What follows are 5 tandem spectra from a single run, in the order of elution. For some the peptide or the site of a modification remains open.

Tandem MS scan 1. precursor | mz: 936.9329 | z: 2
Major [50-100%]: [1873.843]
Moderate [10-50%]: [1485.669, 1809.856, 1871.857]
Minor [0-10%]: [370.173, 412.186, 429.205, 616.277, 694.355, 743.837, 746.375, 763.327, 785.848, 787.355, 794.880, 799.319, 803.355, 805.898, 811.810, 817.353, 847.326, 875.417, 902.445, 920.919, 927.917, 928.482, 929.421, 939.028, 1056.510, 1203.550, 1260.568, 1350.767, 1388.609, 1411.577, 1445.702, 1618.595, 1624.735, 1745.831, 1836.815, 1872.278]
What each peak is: 370.173 (b4-18); 412.186 (y4-17); 429.205 (y4); 694.355 (y7); 799.319 (b8-18); 817.353 (b8); 927.917 (precursor-18^2); 1056.510 (y10); 1203.550 (y11); 1260.568 (y12); 1388.609 (y13); 1485.669 (y14)
Top candidate: AQTSPQGM[Oxidation]PQHPPAPQGQ
P(correct): 90%
Next best: none close
Theoretical neutral mass: 1871.8584 Da
Mass error: -3.8 ppm
Explained intensity: 15%
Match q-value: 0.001
Termini: one end was not made by the enzyme
Order taken from the database: A1-S4, P9-H11, P12-A14, P15-Q18

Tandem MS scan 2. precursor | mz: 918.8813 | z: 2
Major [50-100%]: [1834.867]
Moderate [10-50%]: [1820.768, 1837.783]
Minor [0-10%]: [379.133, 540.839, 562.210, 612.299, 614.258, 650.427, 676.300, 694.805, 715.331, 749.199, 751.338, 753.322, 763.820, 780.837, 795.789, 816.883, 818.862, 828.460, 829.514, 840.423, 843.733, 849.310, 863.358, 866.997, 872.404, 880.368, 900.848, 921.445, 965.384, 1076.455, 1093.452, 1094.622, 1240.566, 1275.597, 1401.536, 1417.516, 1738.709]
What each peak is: 676.300 (y5); 965.384 (y8); 1093.452 (y9)
Top candidate: QSSLT[Phospho]FQSSDPEQM[Oxidation]R
P(correct): 25%
Next best: QSS[Phospho]LTFQSSDPEQM[Oxidation]R - 10%; QS[Phospho]SLTFQSSDPEQM[Oxidation]R - 5%
These differ only in where the modification sits.

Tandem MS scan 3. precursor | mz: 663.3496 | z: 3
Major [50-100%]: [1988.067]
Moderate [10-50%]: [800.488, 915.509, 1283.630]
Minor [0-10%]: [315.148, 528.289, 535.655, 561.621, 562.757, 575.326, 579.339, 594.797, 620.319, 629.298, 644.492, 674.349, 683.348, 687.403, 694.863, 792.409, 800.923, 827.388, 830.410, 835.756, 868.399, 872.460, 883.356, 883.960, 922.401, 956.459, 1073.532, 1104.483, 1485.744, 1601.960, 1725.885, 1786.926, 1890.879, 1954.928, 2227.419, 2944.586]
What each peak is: 594.797 (b10^2); 687.403 (y6); 800.488 (y7); 830.410 (b7); 915.509 (y8); 1073.532 (b9); 1283.630 (b11-18); 1485.744 (b13)
Top candidate: VFDRPTNDKDLLANIEK
P(correct): 90%
Next best: none close
Theoretical neutral mass: 1987.0375 Da
Mass error: -5.3 ppm
Explained intensity: 23%
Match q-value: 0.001
Termini: one end was not made by the enzyme
Order taken from the database: V1-N7, D8-K9, L12-A13, N14-K17

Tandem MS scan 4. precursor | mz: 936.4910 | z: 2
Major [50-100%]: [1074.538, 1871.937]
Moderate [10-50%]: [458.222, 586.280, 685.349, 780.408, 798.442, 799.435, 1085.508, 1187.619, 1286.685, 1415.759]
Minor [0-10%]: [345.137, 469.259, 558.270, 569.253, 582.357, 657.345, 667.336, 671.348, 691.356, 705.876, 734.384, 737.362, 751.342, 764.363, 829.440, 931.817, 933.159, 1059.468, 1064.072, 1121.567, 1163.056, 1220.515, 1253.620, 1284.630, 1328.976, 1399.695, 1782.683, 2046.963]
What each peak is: 345.137 (b3); 458.222 (b4); 569.253 (b5-17); 586.280 (b5); 667.336 (b6-18); 685.349 (b6); 780.408 (b7-18); 798.442 (b7); 1074.538 (y10); 1187.619 (y11); 1286.685 (y12)
Top candidate: N[Deamidated]TQIQVLPEGGETPIFK
P(correct): 65%
Next best: NTQ[Deamidated]IQVLPEGGETPIFK - 25%
These differ only in where the modification sits.

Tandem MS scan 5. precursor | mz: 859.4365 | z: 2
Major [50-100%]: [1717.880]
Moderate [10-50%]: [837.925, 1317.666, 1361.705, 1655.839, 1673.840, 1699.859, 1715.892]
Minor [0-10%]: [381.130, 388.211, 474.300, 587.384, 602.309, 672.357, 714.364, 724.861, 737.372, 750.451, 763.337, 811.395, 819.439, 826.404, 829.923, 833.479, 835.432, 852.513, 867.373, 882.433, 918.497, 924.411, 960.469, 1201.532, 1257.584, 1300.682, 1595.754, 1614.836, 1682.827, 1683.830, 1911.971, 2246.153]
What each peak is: 381.130 (b3); 474.300 (y4); 587.384 (y5); 737.372 (y12-17^2); 750.451 (y6); 833.479 (y7-18); 867.373 (b7)
Top candidate: NLEPLFETYLSVLR with an aluminium ion in place of three protons (+23.958 Da); the site is not settled
P(correct): 40%
Next best: none close

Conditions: The sample was prepared from Homo sapiens. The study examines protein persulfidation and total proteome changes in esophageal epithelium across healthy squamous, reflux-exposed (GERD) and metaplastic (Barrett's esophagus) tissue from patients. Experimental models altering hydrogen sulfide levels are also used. Sample details: material: esophageal biopsy. The peptides come from proteins digested with trypsin. For these measurements the instrument was timsTOF Pro 2.